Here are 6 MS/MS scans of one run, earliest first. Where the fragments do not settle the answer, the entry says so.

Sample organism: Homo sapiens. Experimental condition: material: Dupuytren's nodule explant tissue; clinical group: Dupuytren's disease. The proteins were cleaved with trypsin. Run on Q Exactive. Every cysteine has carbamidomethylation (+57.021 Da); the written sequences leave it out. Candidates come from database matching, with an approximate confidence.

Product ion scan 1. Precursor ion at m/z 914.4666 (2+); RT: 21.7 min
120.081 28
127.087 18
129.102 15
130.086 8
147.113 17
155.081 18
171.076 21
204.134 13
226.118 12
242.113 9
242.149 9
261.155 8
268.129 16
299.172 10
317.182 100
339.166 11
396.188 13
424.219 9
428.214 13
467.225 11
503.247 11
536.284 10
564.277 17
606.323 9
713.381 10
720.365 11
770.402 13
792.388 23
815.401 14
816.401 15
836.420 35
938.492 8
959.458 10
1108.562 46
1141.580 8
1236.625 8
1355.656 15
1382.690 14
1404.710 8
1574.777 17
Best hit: VGPP(ox)GPAGAP(ox)GPAGPLGEP(ox)GK, moderate, 75%; other, very low, 25%
Assigned peaks:
147.113	y1
204.134	y2
317.182	y3
503.247	y5
713.381	y7
770.402	y8
938.492	y10
1108.562	y12
1236.625	y14
1404.710	y16
1574.777	y18
836.420	y19^2
424.219	b5
720.365	b9
130.086	y1-17
299.172	y3-18
428.214	y4-18
815.401	b10-18
129.102	a2
127.087	int(GP-28)
155.081	int(GP)
171.076	int(P(ox)G)
226.118	int(GPA)
242.113	int(GAP(ox))
268.129	int(GPP(ox))
339.166	int(P(ox)GPA)
396.188	int(P(ox)GPAG)
467.225	int(P(ox)GPAGA)
816.401	b10-18 M+1

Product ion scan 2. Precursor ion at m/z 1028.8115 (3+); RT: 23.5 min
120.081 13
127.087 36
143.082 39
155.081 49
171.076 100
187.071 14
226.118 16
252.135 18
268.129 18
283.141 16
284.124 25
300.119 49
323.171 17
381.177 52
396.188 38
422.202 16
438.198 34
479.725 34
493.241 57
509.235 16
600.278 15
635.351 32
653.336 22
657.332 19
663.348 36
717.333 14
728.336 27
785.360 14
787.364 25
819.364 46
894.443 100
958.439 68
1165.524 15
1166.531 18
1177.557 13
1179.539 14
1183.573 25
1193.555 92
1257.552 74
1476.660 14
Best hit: GLP(ox)GPPGAP(ox)GPQGFQGPPGEP(ox)GEP(ox)GASGPM(ox)GPR, very low, 30%; GLPGPP(ox)GAP(ox)GPQGFQGPPGEP(ox)GEP(ox)GASGPM(ox)GPR, very low, 5%; other, moderate, 65%
Too few site-determining ions to place the modification firmly.
Assigned peaks (first sequence):
717.333	y7
958.439	y10
479.725	y10^2
1257.552	y13
819.364	y17^2
663.348	b8
653.336	y7-64
894.443	y10-64
1193.555	y13-64
787.364	y17-64^2
323.171	b4-18
635.351	a8
226.118	int(PGA)
252.135	int(GPP)
268.129	int(P(ox)GP)
283.141	int(GPQ)
284.124	int(PGE)
300.119	int(GEP(ox))
381.177	int(PPGE)
396.188	int(P(ox)GPQ)
422.202	int(P(ox)GPPG)
493.241	int(P(ox)GPPGA)
600.278	int(P(ox)GPQGF)
120.081	imm F

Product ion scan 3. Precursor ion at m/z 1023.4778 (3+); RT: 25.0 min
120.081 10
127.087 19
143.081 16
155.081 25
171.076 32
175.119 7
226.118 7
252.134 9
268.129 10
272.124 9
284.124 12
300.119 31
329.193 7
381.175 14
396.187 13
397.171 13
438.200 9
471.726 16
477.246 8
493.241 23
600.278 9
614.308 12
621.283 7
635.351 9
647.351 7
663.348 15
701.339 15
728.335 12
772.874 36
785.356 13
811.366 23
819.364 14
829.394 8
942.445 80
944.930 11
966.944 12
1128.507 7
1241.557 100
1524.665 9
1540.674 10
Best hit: GLPGPP(ox)GAP(ox)GPQGFQGPPGEP(ox)GEP(ox)GASGPMGPR, very low, 20%; GLPGPP(ox)GAPGPQGFQGPP(ox)GEP(ox)GEP(ox)GASGPMGPR, very low, 15%; other, moderate, 65%
Too few site-determining ions to place the modification firmly.
Assigned peaks (first sequence):
175.119	y1
329.193	y3
614.308	y6
701.339	y7
829.394	y9
942.445	y10
471.726	y10^2
1128.507	y12
1241.557	y13
621.283	y13^2
1524.665	y16
811.366	y17^2
663.348	b8
635.351	a8
127.087	int(PG-28)
143.081	int(P(ox)G-28)
155.081	int(PG)
171.076	int(P(ox)G)
226.118	int(PQ)
252.134	int(PGP)
268.129	int(GPP(ox))
284.124	int(PGE)
300.119	int(GEP(ox))
381.175	int(PPGE)
396.187	int(P(ox)GPQ)
397.171	int(PGEP(ox))
493.241	int(PGPP(ox)GA)
600.278	int(P(ox)GPQGF)
120.081	imm F

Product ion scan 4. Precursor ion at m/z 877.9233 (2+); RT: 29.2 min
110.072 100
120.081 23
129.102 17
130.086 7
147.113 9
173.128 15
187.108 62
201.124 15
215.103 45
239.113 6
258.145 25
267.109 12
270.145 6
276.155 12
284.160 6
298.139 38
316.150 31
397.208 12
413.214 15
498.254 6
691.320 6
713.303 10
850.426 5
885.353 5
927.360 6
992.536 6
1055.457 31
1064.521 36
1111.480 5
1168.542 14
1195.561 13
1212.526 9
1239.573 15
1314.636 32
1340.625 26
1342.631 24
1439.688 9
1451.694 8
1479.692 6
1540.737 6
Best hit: DVTVTAIGIGDMFHEK with a sodium ion in place of a proton (+21.982 Da) (unlocalised), high, 90%
Protein: Collagen alpha-2(VI) chain (COL6A2, P12110)
Assigned peaks:
147.113	y1
276.155	y2
413.214	y3
691.320	y5
885.353	y7
1055.457	y9
1168.542	y10
1239.573	y11
1340.625	y12
1439.688	y13
1540.737	y14
215.103	b2
316.150	b3
1064.521	b11
1195.561	b12
1342.631	b13
1479.692	b14
129.102	y1-18
130.086	y1-17
258.145	y2-18
298.139	b3-18
397.208	b4-18
498.254	b5-18
187.108	a2
1314.636	a13
1451.694	a14
173.128	int(VT-28)
201.124	int(VT)
239.113	int(HE-28)
267.109	int(HE)
110.072	imm H
120.081	imm F

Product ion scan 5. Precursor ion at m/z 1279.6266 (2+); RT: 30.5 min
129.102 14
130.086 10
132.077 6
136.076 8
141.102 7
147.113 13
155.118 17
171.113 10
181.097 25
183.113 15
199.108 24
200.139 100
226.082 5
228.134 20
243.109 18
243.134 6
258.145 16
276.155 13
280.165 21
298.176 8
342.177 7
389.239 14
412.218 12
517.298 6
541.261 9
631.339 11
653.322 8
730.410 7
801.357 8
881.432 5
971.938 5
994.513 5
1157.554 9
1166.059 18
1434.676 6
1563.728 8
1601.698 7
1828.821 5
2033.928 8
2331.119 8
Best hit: NIPTVNENLENYYLEVNQLEK, carrying a sodium ion in place of a proton (+21.982 Da) at an undetermined site, high, 90%
Protein: Lumican (LUM, P51884)
Assigned peaks:
147.113	y1
276.155	y2
389.239	y3
517.298	y4
631.339	y5
730.410	y6
881.432	y7
994.513	y8
1434.676	y11
1563.728	y12
2033.928	y16
2331.119	y19
1166.059	y19^2
228.134	b2
1828.821	b15
129.102	y1-18
130.086	y1-17
258.145	y2-18
1157.554	y19-17^2
200.139	a2
171.113	int(PT-28)
181.097	int(PT-18)
199.108	int(PT)
243.109	int(NQ)
243.134	int(LE)
280.165	int(PTV-18)
298.176	int(PTV)
342.177	int(VNQ)
412.218	int(PTVN)
541.261	int(PTVNE)
136.076	imm Y

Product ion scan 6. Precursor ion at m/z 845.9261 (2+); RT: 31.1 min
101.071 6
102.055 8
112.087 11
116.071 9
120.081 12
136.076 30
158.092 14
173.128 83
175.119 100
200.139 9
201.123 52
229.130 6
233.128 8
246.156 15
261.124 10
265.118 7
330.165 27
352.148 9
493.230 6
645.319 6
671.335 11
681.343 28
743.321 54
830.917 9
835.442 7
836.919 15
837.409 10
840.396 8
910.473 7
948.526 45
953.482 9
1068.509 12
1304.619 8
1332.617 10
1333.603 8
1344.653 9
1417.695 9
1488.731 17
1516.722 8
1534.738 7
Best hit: no confident match